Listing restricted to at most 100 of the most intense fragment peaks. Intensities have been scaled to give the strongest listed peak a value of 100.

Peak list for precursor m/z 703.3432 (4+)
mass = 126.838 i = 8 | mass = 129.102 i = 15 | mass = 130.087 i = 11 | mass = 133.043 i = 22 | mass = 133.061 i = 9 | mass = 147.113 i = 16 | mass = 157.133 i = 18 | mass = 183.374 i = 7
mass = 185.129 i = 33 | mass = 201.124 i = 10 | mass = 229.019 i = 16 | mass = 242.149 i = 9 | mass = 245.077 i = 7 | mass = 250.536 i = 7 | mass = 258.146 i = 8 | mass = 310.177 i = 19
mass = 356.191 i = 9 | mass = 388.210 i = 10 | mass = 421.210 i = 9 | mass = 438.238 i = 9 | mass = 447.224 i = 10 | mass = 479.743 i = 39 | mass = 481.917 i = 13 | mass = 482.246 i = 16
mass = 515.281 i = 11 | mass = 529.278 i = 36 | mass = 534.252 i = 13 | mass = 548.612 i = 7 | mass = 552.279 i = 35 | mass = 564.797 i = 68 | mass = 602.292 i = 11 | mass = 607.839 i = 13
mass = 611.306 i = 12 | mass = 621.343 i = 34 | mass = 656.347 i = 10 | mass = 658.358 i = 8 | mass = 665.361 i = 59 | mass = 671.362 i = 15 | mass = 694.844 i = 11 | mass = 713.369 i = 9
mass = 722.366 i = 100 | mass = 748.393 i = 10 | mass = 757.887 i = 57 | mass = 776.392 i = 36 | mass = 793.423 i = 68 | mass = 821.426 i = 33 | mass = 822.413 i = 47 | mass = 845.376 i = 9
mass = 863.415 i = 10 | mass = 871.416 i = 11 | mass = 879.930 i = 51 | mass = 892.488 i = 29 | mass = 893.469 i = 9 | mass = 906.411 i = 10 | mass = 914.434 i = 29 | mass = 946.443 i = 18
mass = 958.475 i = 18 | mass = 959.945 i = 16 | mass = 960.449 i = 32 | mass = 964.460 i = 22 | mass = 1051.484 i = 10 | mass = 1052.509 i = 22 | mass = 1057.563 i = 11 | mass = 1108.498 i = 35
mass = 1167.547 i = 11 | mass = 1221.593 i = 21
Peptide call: RPTIESHHVAISDAEDC(cam)VQLNQYK (confidence 0.99)
Elemental formula: C119H188N36O41S; Monoisotopic mass: 2809.3453 Da; Intensity explained: 74%; Protein match: Calcium/calmodulin-dependent protein kinase kinase 1 (CAMKK1, Q8N5S9); Species: Homo sapiens; Measured neutral mass: 2809.344 Da; Residues whose order the peaks leave open: R1-H7, S12-D13
What each peak is:
| m/z | ion |
|---|---|
| 147.11 | y1 |
| 310.18 | y2 |
| 438.24 | y3 |
| 552.28 | y4 |
| 665.36 | y5 |
| 793.42 | y6 |
| 892.49 | y7 |
| 1052.51 | y8 |
| 1167.55 | y9 |
| 821.43 | b7 |
| 958.48 | b8 |
| 479.74 | b8²⁺ |
| 1057.56 | b9 |
| 529.28 | b9²⁺ |
| 564.80 | b10²⁺ |
| 621.34 | b11²⁺ |
| 722.37 | b13²⁺ |
| 481.92 | b13³⁺ |
| 757.89 | b14²⁺ |
| 822.41 | b15²⁺ |
| 548.61 | b15³⁺ |
| 879.93 | b16²⁺ |
| 959.95 | b17²⁺ |
| 129.10 | y1-H2O |
| 130.09 | y1-NH3 |
| 421.21 | y3-NH3 |
| 776.39 | y6-NH3 |
| 656.35 | b12-NH3²⁺ |
| 713.37 | b13-H2O²⁺ |
| 871.42 | b16-NH3²⁺ |
| 157.13 | internal-AI-CO |
| 185.13 | internal-AI |
| 201.12 | internal-IS |
| 242.15 | internal-QL |
| 245.08 | internal-ED |
| 356.19 | internal-QLN |
| 133.04 | imm. C(cam) |
| 960.45 | b17²⁺+i |

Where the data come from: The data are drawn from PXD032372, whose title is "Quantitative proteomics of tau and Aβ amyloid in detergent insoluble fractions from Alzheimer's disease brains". The material is from Homo sapiens. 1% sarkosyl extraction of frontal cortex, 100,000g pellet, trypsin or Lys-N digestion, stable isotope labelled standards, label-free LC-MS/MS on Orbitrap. Experimental condition: material: frontal cortex; clinical group: Alzheimer's disease. The peptides come from proteins digested with trypsin. Data were collected with HCD fragmentation on Orbitrap Eclipse.